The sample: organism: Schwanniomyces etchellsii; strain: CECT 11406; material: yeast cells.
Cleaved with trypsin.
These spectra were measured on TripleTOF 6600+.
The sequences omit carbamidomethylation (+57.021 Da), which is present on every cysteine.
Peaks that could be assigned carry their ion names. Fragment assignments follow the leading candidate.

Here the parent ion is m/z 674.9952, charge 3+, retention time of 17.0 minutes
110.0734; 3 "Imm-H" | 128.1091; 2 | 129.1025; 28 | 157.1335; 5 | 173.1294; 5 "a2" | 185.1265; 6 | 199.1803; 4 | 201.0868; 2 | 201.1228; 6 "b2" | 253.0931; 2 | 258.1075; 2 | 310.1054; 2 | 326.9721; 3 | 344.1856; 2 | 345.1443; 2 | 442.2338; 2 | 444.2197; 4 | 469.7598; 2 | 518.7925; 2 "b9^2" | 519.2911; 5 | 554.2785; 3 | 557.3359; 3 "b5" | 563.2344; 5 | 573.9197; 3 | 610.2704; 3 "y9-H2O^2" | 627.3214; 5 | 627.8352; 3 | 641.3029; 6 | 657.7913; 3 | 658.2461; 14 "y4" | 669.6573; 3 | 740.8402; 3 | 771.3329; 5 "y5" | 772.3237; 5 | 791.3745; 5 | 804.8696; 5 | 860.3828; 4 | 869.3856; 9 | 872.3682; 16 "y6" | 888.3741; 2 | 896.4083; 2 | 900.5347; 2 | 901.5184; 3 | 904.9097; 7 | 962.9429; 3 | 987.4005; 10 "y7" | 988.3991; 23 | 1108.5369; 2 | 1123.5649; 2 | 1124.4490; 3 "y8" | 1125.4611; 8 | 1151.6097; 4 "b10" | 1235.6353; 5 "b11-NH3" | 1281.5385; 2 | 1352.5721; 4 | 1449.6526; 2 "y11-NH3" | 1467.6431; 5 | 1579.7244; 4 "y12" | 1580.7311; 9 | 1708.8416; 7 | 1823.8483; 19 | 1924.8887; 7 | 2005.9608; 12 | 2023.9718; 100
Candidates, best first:
  VTDKLTQIHDTIYCCR (99%)
PTMs: only the fixed ones | Elemental formula: C85H139N25O28S2 | Precursor mass error: -1.2 ppm | Measured neutral mass: 2021.964 Da